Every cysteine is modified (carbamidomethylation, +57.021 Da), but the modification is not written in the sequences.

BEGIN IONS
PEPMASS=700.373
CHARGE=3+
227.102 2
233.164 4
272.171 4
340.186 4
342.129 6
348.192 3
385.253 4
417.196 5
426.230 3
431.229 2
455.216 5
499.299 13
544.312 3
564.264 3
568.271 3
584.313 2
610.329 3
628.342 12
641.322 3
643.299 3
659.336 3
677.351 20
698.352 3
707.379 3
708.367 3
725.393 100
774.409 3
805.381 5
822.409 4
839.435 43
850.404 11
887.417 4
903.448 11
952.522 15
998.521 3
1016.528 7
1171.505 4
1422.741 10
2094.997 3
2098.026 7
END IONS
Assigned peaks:
mz,ion
272.17,y2 +PR
385.25,y3 +L
499.30,y4 +N
628.34,y5 +E
725.39,y6 +P
839.44,y7 +N
952.52,y8 +L
1422.74,y12
348.19,b3 +LFS
677.35,b6 +TLD
774.41,b7 +P
903.45,b8 +E
1016.53,b9 +L
610.33,y5-18
707.38,y6-18
708.37,y6-17
822.41,y7-17
431.23,b4-18
544.31,b5-18
659.34,b6-18
998.52,b9-18
233.16,a2
227.10,int. PE
340.19,int. PEL
342.13,int. DPE
417.20,int. STLD
455.22,int. LDPE
584.31,int. PELML
698.35,int. PELMLN
Potential peptides:
* LFSTLDPELMLNPENLPR [very high]
Elemental formula: C94H151N23O29S
Intensity explained: 86%
Backbone bonds with an ion: 12 of 17
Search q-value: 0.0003
Observed mass: 2098.097 Da
Residues the ladder does not order: L1-S3, T4-D6, P17-R18

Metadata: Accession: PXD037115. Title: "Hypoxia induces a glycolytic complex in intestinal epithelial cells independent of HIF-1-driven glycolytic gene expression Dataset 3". The sample material stems from Homo sapiens. Experimental condition: strain: Caco-2; material: cells. The protein sample was treated with trypsin for digestion. These spectra were measured on Q Exactive. Fragment peaks have been charge-reduced to 1+ wherever their charge could be determined.